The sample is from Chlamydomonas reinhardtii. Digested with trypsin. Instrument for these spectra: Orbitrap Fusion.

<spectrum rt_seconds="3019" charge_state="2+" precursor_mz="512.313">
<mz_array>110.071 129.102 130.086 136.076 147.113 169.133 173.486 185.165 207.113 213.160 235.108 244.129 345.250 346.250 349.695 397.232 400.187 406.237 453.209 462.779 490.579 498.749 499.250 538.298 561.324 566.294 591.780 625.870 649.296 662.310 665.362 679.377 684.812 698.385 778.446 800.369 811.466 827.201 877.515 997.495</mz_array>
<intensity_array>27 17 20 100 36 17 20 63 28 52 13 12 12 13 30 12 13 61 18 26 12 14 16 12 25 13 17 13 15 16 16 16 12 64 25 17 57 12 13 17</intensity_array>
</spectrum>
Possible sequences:
  VLLHTDVVK - firm
Molecular formula: C47H82N12O13; Share of listed intensity explained: 58%; Backbone bonds with an ion: 7 of 8; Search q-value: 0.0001; Taxon: Chlamydomonas reinhardtii; Order not shown by the fragments: T5-D6
What each peak is:
ion	m/z
y1+	147.11
y3+	345.25
y5+	561.32
y6+	698.39
y6++	349.70
y7+	811.47
y7++	406.24
y8++	462.78
b2+	213.16
b6+	679.38
b7+	778.45
b8+	877.52
y1-H2O+	129.10
y1-NH3+	130.09
y7-H2O++	397.23
a2+	185.17
int. HTDV	453.21
imm H	110.07